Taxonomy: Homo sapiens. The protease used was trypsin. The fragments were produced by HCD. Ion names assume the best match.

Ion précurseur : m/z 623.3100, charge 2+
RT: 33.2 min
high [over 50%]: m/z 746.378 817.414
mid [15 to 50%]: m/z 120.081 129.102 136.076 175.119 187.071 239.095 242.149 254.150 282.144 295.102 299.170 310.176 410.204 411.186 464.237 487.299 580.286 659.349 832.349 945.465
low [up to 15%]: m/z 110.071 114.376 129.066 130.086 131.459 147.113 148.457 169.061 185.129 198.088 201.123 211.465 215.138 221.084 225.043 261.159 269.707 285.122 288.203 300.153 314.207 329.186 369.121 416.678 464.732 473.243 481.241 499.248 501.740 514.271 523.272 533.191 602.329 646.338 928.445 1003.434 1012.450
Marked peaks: 175.119: y1 +R, 288.203: y2 +L, 487.299: y4 +AQ, 602.329: y5 +D, 659.349: y6 +G, 746.378: y7 +S, 817.414: y8 +A, 945.465: y9 +Q, 473.243: y9++, 187.071: b2 +EG, 300.153: b3 +L, 499.248: b5 +QA, 928.445: y9-NH3, 464.237: y9-H2O++, 464.732: y9-NH3++, 169.061: b2-H2O, 282.144: b3-H2O, 410.204: b4-H2O, 411.186: b4-NH3, 481.241: b5-H2O, 242.149: internal LQ, 299.170: internal GLQ
Best hit: EGLQASGDAQLR with an M+1 precursor
Conf.: good
PTMs: none | Calculated mass: 1243.6157 Da | Share of listed intensity explained: 61% | Bonds covered: 9 of 11 | Taxon: Homo sapiens | Measured neutral mass: 1244.605 Da (M+1 peak) | Order not fixed by the main ion series: E1-G2, A9-Q10